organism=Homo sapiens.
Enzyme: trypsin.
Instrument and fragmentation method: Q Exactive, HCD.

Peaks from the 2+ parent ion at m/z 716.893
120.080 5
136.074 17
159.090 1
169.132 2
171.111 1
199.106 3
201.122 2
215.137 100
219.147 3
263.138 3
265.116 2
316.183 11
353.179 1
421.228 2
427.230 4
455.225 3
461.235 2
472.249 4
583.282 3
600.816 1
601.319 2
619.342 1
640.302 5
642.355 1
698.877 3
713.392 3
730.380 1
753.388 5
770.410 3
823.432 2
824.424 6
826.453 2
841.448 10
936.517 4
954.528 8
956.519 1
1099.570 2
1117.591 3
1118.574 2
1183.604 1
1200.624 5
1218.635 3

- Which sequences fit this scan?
  QPFVQGLALYTPV
Conf.: near certain

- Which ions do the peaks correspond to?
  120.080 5 immonium F
136.074 17 immonium Y
159.090 1 ?
169.132 2 ?
171.111 1 internal GL
199.106 3 internal TP
201.122 2 ?
215.137 100 y2
219.147 3 ?
263.138 3 ?
265.116 2 internal YT
316.183 11 y3
353.179 1 ?
421.228 2 ?
427.230 4 ?
455.225 3 b4-NH3
461.235 2 y4-H2O
472.249 4 b4
583.282 3 b5-NH3
600.816 1 ?
601.319 2 ?
619.342 1 ?
640.302 5 b6-NH3
642.355 1 internal PFVQGL
698.877 3 ?
713.392 3 ?
730.380 1 ?
753.388 5 b7-NH3
770.410 3 b7
823.432 2 b8-H2O
824.424 6 b8-NH3
826.453 2 ?
841.448 10 b8
936.517 4 b9-H2O
954.528 8 b9
956.519 1 ?
1099.570 2 ?
1117.591 3 b10
1118.574 2 ?
1183.604 1 ?
1200.624 5 b11-H2O
1218.635 3 b11

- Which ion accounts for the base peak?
  Assignment for m/z 215.137: y2, i.e. the last 2 residues (PV), charge 1+.

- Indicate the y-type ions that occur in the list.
  y2 and y3.